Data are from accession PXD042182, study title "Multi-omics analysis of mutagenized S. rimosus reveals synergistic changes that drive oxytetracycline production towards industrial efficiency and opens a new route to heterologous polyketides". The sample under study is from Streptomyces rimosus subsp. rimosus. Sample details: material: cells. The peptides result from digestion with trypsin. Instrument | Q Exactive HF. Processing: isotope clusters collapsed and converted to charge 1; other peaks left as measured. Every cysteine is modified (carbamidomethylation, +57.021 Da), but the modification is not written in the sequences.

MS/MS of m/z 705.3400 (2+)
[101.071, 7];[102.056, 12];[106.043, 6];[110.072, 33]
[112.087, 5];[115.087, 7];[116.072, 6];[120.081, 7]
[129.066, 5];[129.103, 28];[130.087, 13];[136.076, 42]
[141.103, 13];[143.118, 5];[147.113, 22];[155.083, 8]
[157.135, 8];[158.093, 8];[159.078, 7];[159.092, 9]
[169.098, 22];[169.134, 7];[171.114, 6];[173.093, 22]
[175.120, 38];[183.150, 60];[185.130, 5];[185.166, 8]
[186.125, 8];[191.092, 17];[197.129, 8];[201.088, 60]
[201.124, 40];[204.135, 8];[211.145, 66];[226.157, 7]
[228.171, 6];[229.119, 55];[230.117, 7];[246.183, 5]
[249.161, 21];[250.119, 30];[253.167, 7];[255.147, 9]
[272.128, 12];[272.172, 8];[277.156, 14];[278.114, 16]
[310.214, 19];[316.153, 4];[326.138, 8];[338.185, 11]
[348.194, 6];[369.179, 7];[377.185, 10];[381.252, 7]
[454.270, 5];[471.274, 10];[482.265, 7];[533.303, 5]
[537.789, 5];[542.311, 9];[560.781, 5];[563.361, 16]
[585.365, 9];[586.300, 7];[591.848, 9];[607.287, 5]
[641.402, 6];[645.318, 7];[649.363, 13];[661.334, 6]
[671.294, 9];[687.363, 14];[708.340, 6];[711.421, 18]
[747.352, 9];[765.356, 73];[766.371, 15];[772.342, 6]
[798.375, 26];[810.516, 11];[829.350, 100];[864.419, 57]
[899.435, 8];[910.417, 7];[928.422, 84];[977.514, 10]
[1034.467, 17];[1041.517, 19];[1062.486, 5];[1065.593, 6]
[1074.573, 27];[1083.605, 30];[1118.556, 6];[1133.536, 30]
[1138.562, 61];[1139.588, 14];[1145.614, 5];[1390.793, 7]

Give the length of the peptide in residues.
Peptide length = 13 residues.

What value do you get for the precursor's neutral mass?
The calculation (m/z − 1.00728) × 2 returns 1408.665 Da.

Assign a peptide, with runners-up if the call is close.
AEAPLVGTGM(+15.99)EYR
Conf.: confident

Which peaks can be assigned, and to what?
y1 = 175.12, y2 = 338.19, y5 = 671.29, y6 = 772.34, y7 = 829.35, y8 = 928.42, y9 = 1041.52, y10 = 1138.56, b2 = 201.09, b3 = 272.13, b4 = 369.18, b5 = 482.27, y1-NH3 = 158.09, y5-CH4SO = 607.29, y6-CH4SO = 708.34, y7-CH4SO = 765.36, y8-H2O = 910.42, y9-CH4SO = 977.51, y10-H2O²⁺ = 560.78, a2 = 173.09, a5 = 454.27, PLV internal = 310.21, APLV internal = 381.25, immonium E = 102.06, immonium R-NH3 = 112.09, immonium Y = 136.08